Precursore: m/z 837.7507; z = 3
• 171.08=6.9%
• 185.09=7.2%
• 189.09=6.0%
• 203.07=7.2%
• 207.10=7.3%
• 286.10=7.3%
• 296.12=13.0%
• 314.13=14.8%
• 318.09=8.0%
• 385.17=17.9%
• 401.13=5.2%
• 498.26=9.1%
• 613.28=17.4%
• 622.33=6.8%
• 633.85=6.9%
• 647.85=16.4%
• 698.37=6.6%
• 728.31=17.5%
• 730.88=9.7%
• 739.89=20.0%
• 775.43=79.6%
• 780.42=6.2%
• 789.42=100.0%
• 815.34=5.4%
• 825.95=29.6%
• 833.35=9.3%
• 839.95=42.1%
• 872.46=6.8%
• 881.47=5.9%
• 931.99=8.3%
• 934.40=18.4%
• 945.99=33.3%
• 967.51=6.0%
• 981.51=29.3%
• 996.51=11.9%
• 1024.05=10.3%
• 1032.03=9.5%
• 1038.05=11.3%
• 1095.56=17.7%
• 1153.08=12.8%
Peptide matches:
* PARAPETRSQVTPSVPSEALDDST [strong]
Elemental formula: C104H171N31O41
Theoretical neutral mass: 2510.2249 Da
Error: +2.1 ppm
Share of listed intensity explained: 61%
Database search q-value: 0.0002
Ion assignments: 185.09: internal PS, 189.09: y2-H2O, 203.07: internal DS, 207.10: y2, 296.12: internal PSE-H2O, 314.13: internal PSE, 318.09: internal DDS, 385.17: internal PSEA, 498.26: internal PSEAL, 613.28: internal PSEALD, 622.33: b6, 647.85: b12++, 730.88: b14-H2O++, 739.89: b14++, 780.42: b15-H2O++, 789.42: b15++, 872.46: b17-H2O++, 881.47: b17++, 934.40: y9, 945.99: b18++, 981.51: b19++, 1038.05: b20++, 1095.56: b21++, 1153.08: b22++

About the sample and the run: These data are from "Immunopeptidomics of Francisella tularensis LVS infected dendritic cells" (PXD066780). No protease was used to prepare these peptides. Instrument = Q Exactive.